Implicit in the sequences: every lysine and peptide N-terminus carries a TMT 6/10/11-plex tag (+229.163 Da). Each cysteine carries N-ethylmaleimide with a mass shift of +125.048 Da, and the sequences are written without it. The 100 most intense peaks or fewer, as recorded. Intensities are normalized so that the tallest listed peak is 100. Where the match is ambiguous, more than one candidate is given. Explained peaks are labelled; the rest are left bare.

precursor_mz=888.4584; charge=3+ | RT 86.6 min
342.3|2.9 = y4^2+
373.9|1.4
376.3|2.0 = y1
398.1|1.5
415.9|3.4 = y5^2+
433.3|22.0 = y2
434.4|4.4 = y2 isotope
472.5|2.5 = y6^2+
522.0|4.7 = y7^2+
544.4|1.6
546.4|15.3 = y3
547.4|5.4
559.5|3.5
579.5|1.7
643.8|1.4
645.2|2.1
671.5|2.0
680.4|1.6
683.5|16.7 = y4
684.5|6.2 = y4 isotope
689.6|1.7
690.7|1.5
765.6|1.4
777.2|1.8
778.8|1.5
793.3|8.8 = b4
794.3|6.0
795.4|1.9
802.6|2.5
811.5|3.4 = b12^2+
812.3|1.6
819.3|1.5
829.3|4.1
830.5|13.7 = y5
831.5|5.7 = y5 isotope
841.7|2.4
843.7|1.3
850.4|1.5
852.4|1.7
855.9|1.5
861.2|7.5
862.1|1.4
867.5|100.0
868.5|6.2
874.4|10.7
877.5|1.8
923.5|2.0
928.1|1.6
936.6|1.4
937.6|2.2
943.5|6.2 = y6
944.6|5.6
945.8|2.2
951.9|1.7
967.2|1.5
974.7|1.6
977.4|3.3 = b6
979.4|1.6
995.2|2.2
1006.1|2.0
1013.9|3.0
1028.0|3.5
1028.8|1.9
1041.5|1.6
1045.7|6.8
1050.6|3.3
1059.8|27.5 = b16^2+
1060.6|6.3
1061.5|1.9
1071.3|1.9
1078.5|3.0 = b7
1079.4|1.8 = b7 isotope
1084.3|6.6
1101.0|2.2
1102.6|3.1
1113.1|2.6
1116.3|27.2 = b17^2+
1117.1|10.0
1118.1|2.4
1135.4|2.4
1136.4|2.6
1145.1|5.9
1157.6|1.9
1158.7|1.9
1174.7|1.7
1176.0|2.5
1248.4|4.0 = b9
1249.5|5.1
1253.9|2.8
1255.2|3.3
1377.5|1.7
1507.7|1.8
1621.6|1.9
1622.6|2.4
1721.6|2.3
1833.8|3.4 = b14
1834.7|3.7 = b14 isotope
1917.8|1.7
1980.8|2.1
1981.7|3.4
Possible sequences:
1. SM(ox)TCPSTGLEEDVLFHIGK (99%)
Formula: C111[13C]8H189N25[15N]2O37S2
Precursor error: +5.5 ppm
Share of listed intensity explained: 38%
Bond coverage: 11 of 18
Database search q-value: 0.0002
Observed mass: 2662.353 Da
Stretches of unproven order: S1-C4, P5-S6, G8-L9, E10-D12

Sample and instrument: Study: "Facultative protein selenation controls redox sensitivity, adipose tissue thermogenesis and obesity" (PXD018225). In terms of species, the sample is from Mus musculus. Protease: trypsin. Spectra were acquired by CID fragmentation; the instrument was LTQ Orbitrap Velos. Low-resolution MS/MS; allow 0.5 m/z on fragment masses.